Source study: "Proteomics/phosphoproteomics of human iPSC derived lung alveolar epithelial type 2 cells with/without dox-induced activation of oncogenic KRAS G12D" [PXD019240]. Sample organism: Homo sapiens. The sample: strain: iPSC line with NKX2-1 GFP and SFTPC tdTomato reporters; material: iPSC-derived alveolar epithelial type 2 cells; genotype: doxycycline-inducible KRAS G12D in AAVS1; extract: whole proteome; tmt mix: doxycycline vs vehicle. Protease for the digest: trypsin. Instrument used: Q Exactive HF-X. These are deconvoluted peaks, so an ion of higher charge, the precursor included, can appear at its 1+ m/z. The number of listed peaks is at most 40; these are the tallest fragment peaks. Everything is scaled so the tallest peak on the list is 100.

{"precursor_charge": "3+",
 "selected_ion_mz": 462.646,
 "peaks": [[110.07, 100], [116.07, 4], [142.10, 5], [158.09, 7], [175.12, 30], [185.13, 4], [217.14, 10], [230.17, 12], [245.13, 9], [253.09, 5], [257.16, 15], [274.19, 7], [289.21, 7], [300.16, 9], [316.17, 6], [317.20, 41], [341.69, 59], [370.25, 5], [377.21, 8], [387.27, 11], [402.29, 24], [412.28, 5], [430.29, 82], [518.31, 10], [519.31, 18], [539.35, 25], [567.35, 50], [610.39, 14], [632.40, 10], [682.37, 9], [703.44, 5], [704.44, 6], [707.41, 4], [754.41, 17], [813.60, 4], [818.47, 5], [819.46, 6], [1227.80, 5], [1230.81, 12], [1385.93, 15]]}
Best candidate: [TMT6plex]-LIK[TMT6plex]LVGER, probability 80%; [TMT6plex]-LLK[TMT6plex]ELRR, probability 5%
Different peptides fit this precursor.
Labelled peaks, assuming the first:
mz,ion
175.12,y1
813.60,b3
158.09,y1-NH3
1385.93,parent
230.17,cleaved tag